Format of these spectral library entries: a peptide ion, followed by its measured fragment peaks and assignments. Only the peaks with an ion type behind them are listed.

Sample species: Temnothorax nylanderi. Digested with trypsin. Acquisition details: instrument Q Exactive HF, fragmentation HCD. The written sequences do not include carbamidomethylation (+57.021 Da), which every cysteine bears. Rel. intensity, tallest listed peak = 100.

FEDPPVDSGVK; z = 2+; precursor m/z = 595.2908
129.102 22 y1-H2O
147.114 11 y1
249.124 60 a2
277.119 23 b2
390.237 14 y4
392.148 10 b3
399.723 29 y8 2+
409.209 9 int. DPPV
701.385 41 y7
798.436 100 y8
913.471 18 y9
Certainty: 99%

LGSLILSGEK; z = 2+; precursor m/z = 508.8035
129.102 100 y1-H2O
130.086 53 y1-NH3
143.118 38 a2
147.114 60 y1
171.112 55 b2
240.135 34 b3-H2O
258.145 68 b3
276.157 27 y2
420.210 42 y4
533.292 79 y5
646.376 63 y6
846.503 26 y8
903.514 70 y9
Certainty: 99%